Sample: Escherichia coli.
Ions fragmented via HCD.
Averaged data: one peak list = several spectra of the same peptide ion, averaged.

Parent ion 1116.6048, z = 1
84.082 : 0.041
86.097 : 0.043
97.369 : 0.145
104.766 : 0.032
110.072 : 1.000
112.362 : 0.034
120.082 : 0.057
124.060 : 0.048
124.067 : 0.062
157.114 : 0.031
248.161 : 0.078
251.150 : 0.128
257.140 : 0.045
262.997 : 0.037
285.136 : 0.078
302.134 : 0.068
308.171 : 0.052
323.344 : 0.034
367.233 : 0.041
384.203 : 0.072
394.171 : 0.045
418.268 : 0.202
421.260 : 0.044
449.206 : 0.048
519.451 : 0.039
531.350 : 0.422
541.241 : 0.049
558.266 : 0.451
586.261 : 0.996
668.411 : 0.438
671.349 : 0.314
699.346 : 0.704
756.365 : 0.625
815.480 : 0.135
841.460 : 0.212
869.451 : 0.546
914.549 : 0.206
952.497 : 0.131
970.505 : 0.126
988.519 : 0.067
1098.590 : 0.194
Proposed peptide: SDVFHLGLTK
Probability: 99%
PTMs: none; Molecular formula: C51H81N13O15; Cleavages seen: 8 of 9; Taxon: Escherichia coli
Fragment matches: 110.072 [immonium H]; 586.261 [b5+]; 699.346 [b6+]; 756.365 [b7+]; 869.451 [b8+]; 558.266 [a5+]; 668.411 [y6+]; 531.350 [y5+]; 671.349 [a6+]; 841.460 [a8+]; 914.549 [y8+]; 418.268 [y4+]; 1098.590 [parent-H2O+]; 815.480 [y7+]; 952.497 [b9-H2O+]; 251.150 [int. HL]; 970.505 [b9+]; 285.136 [int. FH]; 248.161 [y2+]; 384.203 [int. VFH]; 302.134 [b3+]; 120.082 [immonium F]; 308.171 [int. HLG]; 449.206 [b4+]; 257.140 [int. FH-CO]; 421.260 [int. HLGL]; 86.097 [immonium L/I]; 84.082 [immonium K-NH3]